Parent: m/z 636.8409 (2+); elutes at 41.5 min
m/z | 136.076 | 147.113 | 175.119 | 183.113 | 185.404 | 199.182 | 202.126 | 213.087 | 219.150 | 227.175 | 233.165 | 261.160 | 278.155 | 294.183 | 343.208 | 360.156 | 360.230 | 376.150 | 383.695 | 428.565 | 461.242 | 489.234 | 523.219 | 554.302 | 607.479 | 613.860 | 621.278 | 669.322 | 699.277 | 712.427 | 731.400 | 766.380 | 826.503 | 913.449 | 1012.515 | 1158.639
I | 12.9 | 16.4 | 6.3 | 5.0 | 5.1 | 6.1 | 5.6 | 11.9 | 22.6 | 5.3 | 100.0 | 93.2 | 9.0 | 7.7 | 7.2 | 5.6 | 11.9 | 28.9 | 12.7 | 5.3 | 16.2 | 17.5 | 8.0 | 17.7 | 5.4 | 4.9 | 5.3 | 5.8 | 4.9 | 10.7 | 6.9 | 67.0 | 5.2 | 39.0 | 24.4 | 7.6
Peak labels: y1+ +K (147.11), y2+ +M (278.16), y4+ +YI (554.30), y5+ +D (669.32), y6+ +P (766.38), y6++ (383.70), y7+ +F (913.45), y8+ +V (1012.52), b2+ +LF (261.16), b3+ +V (360.23), a2+ (233.17), internal PD (213.09), internal FPD (360.16), internal PDY (376.15), internal PDYI (489.23), internal FPDY (523.22), imm Y (136.08)
Match: LFVFPDYIMK [secure, 99%]
Mods: none
Precursor mass error: +3.8 ppm
Cleavages seen: 7 of 9
Neutral mass: 1271.667 Da

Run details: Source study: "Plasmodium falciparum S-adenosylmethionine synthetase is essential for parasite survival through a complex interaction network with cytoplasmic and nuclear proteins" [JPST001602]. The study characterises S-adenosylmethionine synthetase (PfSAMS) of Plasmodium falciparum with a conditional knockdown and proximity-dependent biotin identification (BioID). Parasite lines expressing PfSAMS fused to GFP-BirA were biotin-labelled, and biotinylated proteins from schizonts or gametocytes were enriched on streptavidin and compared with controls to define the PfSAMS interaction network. Sample details: organism: Plasmodium falciparum; strain: NF54; extract: streptavidin pull-down of biotinylated proteins; method: nanoLC-MS/MS Orbitrap Exploris 480 DDA positive mode. The proteins underwent trypsin digestion. Fragmented using HCD.